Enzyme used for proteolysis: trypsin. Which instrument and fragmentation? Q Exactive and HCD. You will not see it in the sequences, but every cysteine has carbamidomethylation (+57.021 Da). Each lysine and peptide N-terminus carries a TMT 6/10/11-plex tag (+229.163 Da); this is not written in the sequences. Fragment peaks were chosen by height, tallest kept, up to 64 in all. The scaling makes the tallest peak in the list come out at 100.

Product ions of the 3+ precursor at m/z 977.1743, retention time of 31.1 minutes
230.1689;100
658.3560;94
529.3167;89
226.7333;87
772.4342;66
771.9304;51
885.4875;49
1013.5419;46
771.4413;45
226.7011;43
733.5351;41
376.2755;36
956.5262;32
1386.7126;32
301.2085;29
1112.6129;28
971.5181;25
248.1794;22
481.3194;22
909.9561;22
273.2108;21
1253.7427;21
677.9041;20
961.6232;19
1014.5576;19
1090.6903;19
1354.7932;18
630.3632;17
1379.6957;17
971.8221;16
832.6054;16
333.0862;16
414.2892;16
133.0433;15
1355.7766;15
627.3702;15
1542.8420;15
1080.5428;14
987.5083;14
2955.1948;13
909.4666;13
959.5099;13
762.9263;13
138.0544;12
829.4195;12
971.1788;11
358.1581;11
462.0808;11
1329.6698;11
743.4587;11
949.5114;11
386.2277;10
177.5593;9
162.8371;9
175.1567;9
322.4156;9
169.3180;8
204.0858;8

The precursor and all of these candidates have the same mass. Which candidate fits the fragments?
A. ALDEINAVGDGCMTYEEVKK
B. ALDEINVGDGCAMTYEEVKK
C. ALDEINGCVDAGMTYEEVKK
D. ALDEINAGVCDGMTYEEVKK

ALDEINAGVCDGMTYEEVKK, candidate D. b and y ions that find a matching peak: 20 for A, 16 for B, 18 for C and 23 for D.

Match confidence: very high
Fragment annotation: 230.1689 = whole tag; 658.3560 = b4; 529.3167 = b3; 772.4342 = y9^2 13C; 771.9304 = y9^2; 885.4875 = b6; 1013.5419 = b8; 771.4413 = b5; 733.5351 = y2; 376.2755 = y1; 956.5262 = b7; 301.2085 = b1; 1112.6129 = b9; 971.5181 = precursor-17^3; 481.3194 = y4^2; 909.9561 = y11^2 13C; 273.2108 = a1; 1253.7427 = y6; 677.9041 = y7^2; 961.6232 = y4; 1014.5576 = b8 13C; 1090.6903 = y5; 1354.7932 = y7; 630.3632 = a4; 832.6054 = y3; 333.0862 = int(CDG); 414.2892 = b2; 133.0433 = Imm-C(cam); 1355.7766 = y7 13C; 627.3702 = y6^2; 1542.8420 = y9; 987.5083 = y13^2; 909.4666 = y11^2; 762.9263 = y9-18^2; 971.1788 = precursor-18^3; 358.1581 = int(LDE)